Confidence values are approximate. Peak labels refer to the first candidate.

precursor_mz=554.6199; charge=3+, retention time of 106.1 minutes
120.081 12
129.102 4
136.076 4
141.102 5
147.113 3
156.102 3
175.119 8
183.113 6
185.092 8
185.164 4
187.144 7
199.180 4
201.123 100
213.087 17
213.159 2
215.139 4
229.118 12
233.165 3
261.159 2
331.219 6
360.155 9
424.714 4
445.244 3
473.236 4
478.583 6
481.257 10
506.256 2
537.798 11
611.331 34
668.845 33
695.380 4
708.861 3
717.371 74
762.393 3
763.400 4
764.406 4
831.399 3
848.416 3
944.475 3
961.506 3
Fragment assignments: 175.119 [y1], 331.219 [y2], 848.416 [y7], 424.714 [y7²⁺], 961.506 [y8], 481.257 [y8²⁺], 537.798 [y9²⁺], 611.331 [y10²⁺], 668.845 [y11²⁺], 717.371 [y12²⁺], 478.583 [y12³⁺], 229.118 [b2], 831.399 [y7-NH3], 944.475 [y8-NH3], 708.861 [y12-NH3²⁺], 201.123 [a2], 185.092 [PD-CO internal], 187.144 [LT-CO internal], 213.087 [PD internal], 215.139 [LT internal], 233.165 [FL-CO internal], 261.159 [FL internal], 360.155 [PDF internal], 473.236 [LPDF internal], 120.081 [Imm-F]
Peptide: DLPDFLLTAESERR (99%)
Calculated mass: 1660.8420 Da; Error: -2.5 ppm; Backbone bonds with an ion: 8 of 13; Measured neutral mass: 1660.838 Da; Residues whose order the peaks leave open: D1-L2, T8-E12

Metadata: Enzyme: trypsin. The instrument was Orbitrap Exploris 480, and the fragmentation method was HCD.